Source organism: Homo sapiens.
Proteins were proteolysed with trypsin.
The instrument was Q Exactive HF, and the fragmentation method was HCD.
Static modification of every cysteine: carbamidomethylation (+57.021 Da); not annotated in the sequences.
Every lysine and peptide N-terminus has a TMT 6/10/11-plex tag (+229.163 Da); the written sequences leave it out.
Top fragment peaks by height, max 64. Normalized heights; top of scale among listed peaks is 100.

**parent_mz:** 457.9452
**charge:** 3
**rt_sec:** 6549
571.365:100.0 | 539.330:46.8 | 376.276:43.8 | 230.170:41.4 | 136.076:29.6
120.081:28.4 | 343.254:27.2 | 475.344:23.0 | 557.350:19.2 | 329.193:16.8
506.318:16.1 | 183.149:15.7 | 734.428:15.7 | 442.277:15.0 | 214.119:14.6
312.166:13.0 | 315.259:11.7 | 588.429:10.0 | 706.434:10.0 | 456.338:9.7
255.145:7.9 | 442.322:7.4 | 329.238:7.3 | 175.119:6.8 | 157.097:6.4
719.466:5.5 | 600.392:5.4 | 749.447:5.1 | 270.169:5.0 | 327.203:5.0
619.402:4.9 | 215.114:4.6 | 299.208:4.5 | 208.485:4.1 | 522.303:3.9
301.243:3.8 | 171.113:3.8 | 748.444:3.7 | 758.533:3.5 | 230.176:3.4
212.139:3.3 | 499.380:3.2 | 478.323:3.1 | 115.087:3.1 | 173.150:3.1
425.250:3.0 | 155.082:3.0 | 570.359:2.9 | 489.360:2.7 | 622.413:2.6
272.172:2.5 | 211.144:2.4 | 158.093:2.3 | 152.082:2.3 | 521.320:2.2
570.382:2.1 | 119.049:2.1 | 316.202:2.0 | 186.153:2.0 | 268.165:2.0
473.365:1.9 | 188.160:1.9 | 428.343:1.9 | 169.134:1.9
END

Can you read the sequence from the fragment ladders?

The 3+ precursor ion, m/z 457.9452, has neutral mass 1370.814 Da.

Series: y; read from: C-terminus; start: water plus a proton (19.018):
y1 175.119: +156.101 = R
y2 272.172: +97.053 = P
y3 329.193: +57.021 = G
y4 442.277: +113.084 = L/I
y5 539.330: +97.053 = P
From: last y ion; to: whole peptide (MH+); difference: 832.49 = a gap of unknown composition

Reading from the N-terminal end, the b series starts at a proton (1.007):
b1 343.254: +342.247 = L/I with the terminal +229.16
b2 456.338: +113.084 = L/I
b3 571.365: +115.027 = D
b4 734.428: +163.063 = Y

Joining the ladders at b 734.428 and y 539.330: 99.07 = V

It matches LLDYVPIGPR, which is 1370.812 Da by calculation. The steps do not tell L from I, so the letters chosen there are not shown by the ladders.

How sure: 99%
Ion assignments:
immonium Y: 136.08
GP internal: 155.08
y1-NH3: 158.09
IG internal: 171.11
y1: 175.12
PI-CO internal: 183.15
PI internal: 211.14
whole tag: 230.17
y2-NH3: 255.15
PIG internal: 268.17
y5^2: 270.17
y2: 272.17
y3-NH3: 312.17
a1: 315.26
y3: 329.19
b1: 343.25
y4-NH3: 425.25
a2: 428.34
y4: 442.28
b2: 456.34
y5-NH3: 522.30
y5: 539.33
b3: 571.37
a4: 706.43
b4: 734.43